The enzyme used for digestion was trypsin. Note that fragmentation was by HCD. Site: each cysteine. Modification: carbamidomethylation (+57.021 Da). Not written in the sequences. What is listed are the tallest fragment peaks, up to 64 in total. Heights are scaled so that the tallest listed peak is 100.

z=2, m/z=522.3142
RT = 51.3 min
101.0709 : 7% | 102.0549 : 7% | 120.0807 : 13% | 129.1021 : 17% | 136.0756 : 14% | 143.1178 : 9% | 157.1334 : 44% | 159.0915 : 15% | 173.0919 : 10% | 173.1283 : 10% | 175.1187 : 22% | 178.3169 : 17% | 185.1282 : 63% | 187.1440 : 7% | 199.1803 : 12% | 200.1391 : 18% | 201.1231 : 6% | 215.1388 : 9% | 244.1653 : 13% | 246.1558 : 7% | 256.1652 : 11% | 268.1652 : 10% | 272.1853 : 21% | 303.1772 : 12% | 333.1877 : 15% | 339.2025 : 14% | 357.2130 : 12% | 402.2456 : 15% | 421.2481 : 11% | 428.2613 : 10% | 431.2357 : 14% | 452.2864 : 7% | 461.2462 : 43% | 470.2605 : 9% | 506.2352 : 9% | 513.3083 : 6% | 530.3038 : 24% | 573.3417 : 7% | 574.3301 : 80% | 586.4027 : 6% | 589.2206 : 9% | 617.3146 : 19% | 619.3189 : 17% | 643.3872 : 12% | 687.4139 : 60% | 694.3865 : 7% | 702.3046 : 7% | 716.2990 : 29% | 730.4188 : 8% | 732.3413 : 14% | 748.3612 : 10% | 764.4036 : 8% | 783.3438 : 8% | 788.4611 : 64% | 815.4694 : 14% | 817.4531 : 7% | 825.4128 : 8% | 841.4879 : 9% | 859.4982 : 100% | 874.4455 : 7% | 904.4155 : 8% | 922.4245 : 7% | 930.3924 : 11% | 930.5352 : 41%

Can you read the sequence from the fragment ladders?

Neutral mass 1042.614 Da (precursor m/z 522.3142, 2+).

y series, reading in from the C-terminus, initial value water plus a proton (19.018):
y1 175.1187: +156.1009 = R
y2 246.1558: +71.0371 = A
y3 333.1877: +87.0319 = S
y4 461.2462: +128.0585 = Q
y5 574.3301: +113.0839 = L/I
y6 687.4139: +113.0838 = L/I
y7 788.4611: +101.0472 = T
y8 859.4982: +71.0371 = A
y9 930.5352: +71.0370 = A
Intact peptide (MH+) less the final y ion: 113.09 = L/I

The b ladder begins at 1.007 (a proton) and is read from the N-terminus:
b2 185.1282: +184.1209 = possibly A + L/I
b3 256.1652: +71.0370 = A
b4 357.2130: +101.0478 = T

So the match is LAATLLQSAR, and its mass works out to 1042.613 Da. Caveat: nothing in these steps tells L from I.

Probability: 99%
Peak identities:
- 101.0709: imm(Q)
- 157.1334: a2
- 173.0919: int(AT)
- 175.1187: y1
- 185.1282: b2
- 187.1440: int(TL-CO)
- 215.1388: int(TL)
- 246.1558: y2
- 256.1652: b3
- 333.1877: y3
- 339.2025: b4-H2O
- 357.2130: b4
- 421.2481: y8-H2O++
- 452.2864: b5-H2O
- 461.2462: y4
- 513.3083: precursor-H2O++
- 574.3301: y5
- 687.4139: y6
- 788.4611: y7
- 841.4879: y8-H2O
- 859.4982: y8
- 930.5352: y9
Further peaks fit a co-eluting peptide: ARDYLESSLQVQR, charge 3, m/z 522.27; its peaks: y2 303.1772, y3 402.2456, b4 506.2352, y4 530.3038, b5 619.3189, y5 643.3872, y6 730.4188, b6 748.3612, y7 817.4531, b8 922.4245